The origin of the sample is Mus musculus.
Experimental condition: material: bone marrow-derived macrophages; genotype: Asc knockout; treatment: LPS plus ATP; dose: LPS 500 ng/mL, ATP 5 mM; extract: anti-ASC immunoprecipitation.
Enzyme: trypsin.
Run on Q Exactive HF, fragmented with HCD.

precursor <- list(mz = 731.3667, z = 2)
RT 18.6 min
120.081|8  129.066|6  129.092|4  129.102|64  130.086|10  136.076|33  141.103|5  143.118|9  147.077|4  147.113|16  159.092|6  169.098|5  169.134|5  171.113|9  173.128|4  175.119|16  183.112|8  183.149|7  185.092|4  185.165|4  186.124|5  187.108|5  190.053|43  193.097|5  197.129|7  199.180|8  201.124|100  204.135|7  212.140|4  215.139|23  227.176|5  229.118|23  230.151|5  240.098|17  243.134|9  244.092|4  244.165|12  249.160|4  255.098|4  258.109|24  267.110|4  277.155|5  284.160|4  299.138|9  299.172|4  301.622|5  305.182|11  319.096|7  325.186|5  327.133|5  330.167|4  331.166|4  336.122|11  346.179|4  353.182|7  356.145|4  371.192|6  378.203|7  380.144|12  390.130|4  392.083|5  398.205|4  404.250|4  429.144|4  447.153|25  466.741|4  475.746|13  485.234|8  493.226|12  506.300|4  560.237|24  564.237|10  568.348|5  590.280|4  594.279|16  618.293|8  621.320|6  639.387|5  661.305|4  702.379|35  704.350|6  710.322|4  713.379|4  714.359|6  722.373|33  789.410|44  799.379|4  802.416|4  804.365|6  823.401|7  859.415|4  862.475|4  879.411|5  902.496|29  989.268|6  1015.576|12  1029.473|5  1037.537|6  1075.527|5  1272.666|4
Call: [Acetyl]-M[Oxidation]EQLLSPSNVSAK [confident, 99%]
Elemental formula: C61H104N16O23S | Precursor error: +0.5 ppm | Intensity explained: 43% | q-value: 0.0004 | Measured neutral mass: 1460.719 Da | Order not shown by the fragments: P7-N9, S11-A12
Peaks accounted for: y(1) (147.113); y(3) (305.182); y(4) (404.250); y(7) (702.379); y(8) (789.410); y(9) (902.496); y(10) (1015.576); y(12) (1272.666); b(1) (190.053); b(2) (319.096); b(3) (447.153); b(4) (560.237); y(1)-H2O (129.102); y(1)-NH3 (130.086); y(2)-NH3 (201.124); b(2)-CH4SO (255.098); b(3)-H2O (429.144); int EQL-H2O (353.182); int EQL (371.192); int PSNV (398.205); int PSNVS (485.234)